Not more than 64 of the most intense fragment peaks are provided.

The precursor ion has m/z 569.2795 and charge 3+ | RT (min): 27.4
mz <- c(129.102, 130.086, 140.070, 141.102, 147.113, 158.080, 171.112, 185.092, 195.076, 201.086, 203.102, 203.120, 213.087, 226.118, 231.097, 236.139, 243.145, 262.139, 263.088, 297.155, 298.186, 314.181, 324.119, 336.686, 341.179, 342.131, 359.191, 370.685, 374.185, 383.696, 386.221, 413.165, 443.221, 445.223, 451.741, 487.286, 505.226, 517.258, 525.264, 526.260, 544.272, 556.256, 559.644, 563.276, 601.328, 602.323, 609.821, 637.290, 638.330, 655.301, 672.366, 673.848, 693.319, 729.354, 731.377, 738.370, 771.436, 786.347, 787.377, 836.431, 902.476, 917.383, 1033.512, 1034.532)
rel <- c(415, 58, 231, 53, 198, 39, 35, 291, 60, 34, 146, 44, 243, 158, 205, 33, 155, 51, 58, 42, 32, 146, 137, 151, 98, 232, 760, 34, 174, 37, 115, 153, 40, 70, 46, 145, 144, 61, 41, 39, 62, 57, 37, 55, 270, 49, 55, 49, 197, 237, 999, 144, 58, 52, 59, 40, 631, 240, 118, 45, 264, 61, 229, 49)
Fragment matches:
- y1, 147.113
- y2, 262.139
- y3, 359.191
- y4, 487.286
- y5, 601.328
- y6, 672.366
- y6(2+), 336.686
- y7, 771.436
- y7(2+), 386.221
- y8, 902.476
- y8(2+), 451.741
- y9, 1033.512
- y9(2+), 517.258
- y10(2+), 638.330
- y11(2+), 673.848
- y12(2+), 738.370
- y13(3+), 526.260
- b2, 231.097
- y1-H2O, 129.102
- y1-NH3, 130.086
- y3-H2O, 341.179
- b2-H2O, 213.087
- b3-H2O, 342.131
- b4-H2O, 413.165
- b5-H2O, 655.301
- b6-H2O, 786.347
- b7-H2O, 917.383
- a2, 203.102
- parent-H2O(3+), 563.276
- int VA, 171.112
- int EA, 201.086
- int NK, 243.145
- int MM, 263.088
- int AK(gg), 314.181
- int K(gg)M, 374.185
- int EAK(gg), 443.221
- int AK(gg)M, 445.223
- int K(gg)MM, 505.226
- int TEAK(gg), 544.272
Sequence: ETEAK(gg)MMVANKPDK - 99%
Modified residues: a diglycine remnant of ubiquitin on K5
Elemental formula: C70H120N20O25S2
Calculated mass: 1704.8175 Da
Precursor mass error: -0.5 ppm
Intensity explained: 80%
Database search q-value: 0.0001
Source protein: Sorting nexin-2 (Snx2, Q9CWK8)
Species: Mus musculus
Precursor neutral mass: 1704.817 Da
Order taken from the database: none

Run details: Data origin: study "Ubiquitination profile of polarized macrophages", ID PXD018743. In terms of species, the sample is from Mus musculus. Conditions of this sample: material: macrophages; treatment: lipopolysaccharide; extract: K-ε-GG ubiquitin remnant peptide enrichment. enzyme=trypsin. The measurements used Q Exactive as the mass spectrometer and HCD for fragmentation.